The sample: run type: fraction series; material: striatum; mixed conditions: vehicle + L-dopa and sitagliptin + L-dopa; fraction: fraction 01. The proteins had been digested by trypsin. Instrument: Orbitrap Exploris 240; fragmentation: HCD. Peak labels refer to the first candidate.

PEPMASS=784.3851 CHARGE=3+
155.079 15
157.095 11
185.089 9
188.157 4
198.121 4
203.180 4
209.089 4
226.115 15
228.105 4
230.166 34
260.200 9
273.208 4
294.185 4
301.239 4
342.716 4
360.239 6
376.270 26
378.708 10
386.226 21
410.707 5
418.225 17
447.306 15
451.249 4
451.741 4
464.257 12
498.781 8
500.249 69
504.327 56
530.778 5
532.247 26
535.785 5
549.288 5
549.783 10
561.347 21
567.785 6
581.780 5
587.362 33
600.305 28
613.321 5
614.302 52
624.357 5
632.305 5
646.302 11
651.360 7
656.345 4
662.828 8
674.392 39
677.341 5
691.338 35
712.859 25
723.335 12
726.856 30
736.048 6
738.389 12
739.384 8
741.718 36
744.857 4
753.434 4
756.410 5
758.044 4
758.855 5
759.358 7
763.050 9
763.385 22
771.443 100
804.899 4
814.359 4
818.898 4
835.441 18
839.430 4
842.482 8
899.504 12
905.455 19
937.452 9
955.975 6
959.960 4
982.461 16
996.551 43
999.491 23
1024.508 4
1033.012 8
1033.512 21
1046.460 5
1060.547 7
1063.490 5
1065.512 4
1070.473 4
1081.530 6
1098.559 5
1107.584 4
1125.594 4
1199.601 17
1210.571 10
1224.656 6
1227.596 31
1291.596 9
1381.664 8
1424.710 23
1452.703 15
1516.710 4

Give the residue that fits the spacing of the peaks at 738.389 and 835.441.
Observed 97.052, residue mass 97.053, matched to proline (P).

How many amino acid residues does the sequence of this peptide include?
Number of residues: 18.

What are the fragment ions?
mz,ion
376.270,y1 +K(tmt)
447.306,y2 +A
504.327,y3 +G
651.360,y4 +M(ox)
738.389,y5 +S
835.441,y6 +P
418.225,y6 2+
1060.547,y9 +PGA
530.778,y9 2+
937.452,y16 2+
549.288,b3 +(tmt)-M(ox)TA
410.707,b5 2+ +RD
1063.490,b7 +QD
532.247,b7 2+
581.780,b8 2+ +V
1291.596,b9 +E
646.302,b9 2+
723.335,b11 2+ +PG
1516.710,b12 +A
758.855,b12 2+
587.362,y4-CH4SO
674.392,y5-CH4SO
771.443,y6-CH4SO
386.226,y6-CH4SO 2+
842.482,y7-CH4SO
899.504,y8-CH4SO
996.551,y9-CH4SO
498.781,y9-CH4SO 2+
1125.594,y10-CH4SO
1224.656,y11-CH4SO
905.455,y16-CH4SO 2+
756.410,b5-CH4SO
999.491,b7-CH4SO
1046.460,b7-NH3
1098.559,b8-CH4SO
1227.596,b9-CH4SO
1381.664,b11-CH4SO
1452.703,b12-CH4SO
763.050,p-CH4SO 3+
230.166,cleaved tag
759.358,b12 2+ isotope
763.385,p-CH4SO 3+ isotope

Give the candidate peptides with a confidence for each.
- (tmt)-M(ox)TARDQDVEPGAPSM(ox)GAK(tmt) 0.99

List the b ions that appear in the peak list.
b3, b5, b7, b8, b9, b11 and b12.